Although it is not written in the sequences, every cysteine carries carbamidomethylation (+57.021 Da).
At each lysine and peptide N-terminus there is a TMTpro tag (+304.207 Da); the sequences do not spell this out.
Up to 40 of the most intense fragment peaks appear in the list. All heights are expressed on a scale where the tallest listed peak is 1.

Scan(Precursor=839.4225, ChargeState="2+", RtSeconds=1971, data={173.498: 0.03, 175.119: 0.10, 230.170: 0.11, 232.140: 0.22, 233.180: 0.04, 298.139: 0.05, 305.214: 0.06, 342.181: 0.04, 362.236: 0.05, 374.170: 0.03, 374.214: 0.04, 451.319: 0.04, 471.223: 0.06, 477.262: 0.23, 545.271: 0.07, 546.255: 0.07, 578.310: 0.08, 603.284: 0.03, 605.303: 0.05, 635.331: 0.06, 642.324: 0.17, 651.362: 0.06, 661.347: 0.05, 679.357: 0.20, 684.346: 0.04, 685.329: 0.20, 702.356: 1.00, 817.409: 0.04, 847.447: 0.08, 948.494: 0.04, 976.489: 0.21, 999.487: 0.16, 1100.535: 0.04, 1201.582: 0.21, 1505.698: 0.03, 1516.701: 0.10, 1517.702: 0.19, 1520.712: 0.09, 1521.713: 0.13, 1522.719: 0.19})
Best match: GDTTPAEPPFEGR 99%
Elemental formula: C67[13C]7H113N17[15N]2O25
Mass error: -1.6 ppm
Explained intensity: 69%
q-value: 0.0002
Source protein: Basal cell adhesion molecule (Bcam, Q9ESS6)
Location: 484-496
Neutral mass: 1676.830 Da
Stretches of unproven order: P5-A6, P9-E11
Fragment ions: 175.119 y1; 232.140 y2; 298.139 PAE internal; 305.214 tag ion; 342.181 PPF internal; 362.236 b1; 374.170 PFE internal; 471.223 EPPF internal; 477.262 b2; 578.310 b3; 605.303 y5; 651.362 a4; 661.347 b4-H2O; 679.357 b4; 684.346 y6-H2O; 685.329 y6-NH3; 702.356 y6; 847.447 b6; 948.494 a7; 976.489 b7; 999.487 y9; 1100.535 y10; 1201.582 y11

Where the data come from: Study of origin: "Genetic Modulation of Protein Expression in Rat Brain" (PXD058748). Sample source (organism): Rattus norvegicus. Experimental condition: material: whole brain. Digestion of the proteins employed trypsin. Instrument = Orbitrap Fusion; fragmentation = HCD.